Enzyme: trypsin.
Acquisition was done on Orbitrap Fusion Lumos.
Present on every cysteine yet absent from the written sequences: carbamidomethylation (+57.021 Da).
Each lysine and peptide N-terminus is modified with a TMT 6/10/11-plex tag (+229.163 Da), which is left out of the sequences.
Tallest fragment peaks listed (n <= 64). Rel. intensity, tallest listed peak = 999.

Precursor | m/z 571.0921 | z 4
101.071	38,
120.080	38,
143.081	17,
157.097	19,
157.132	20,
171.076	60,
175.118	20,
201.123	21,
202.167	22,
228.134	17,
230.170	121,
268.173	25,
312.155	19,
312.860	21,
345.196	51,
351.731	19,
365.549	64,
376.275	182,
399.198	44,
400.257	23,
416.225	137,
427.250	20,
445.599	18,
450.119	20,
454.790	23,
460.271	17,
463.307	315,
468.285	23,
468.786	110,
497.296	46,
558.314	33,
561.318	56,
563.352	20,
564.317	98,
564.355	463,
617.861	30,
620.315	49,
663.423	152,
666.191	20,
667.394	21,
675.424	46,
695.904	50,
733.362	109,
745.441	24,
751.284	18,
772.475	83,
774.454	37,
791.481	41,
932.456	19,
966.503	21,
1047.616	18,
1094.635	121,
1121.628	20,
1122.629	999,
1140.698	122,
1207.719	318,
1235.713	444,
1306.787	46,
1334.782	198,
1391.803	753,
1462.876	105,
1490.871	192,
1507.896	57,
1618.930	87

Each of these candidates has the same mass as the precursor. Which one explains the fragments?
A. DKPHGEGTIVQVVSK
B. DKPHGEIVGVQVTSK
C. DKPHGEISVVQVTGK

(B)
Count of matched b and y ions: 9 for A, 18 for B and 9 for C.

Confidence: 99%
What each peak is:
- b6, 1122.629
- b9, 1391.803
- y3, 564.355
- b7, 1235.713
- a7, 1207.719
- y2, 463.307
- b8, 1334.782
- b10, 1490.871
- y1, 376.275
- y4, 663.423
- a6, 1094.635
- intact tag, 230.170
- b4^2, 468.786
- a10, 1462.876
- b11, 1618.930
- b1, 345.196
- b5^2, 497.296
- a8, 1306.787
- y5, 791.481
- immonium Q, 101.071
- y5-NH3, 774.454
- b3^2, 400.257
- int(VT), 201.123
- b4^3, 312.860
- b2^2, 351.731
- int(VG), 157.097
- b8^3, 445.599
- int(VQ), 228.134
- b4-NH3^2, 460.271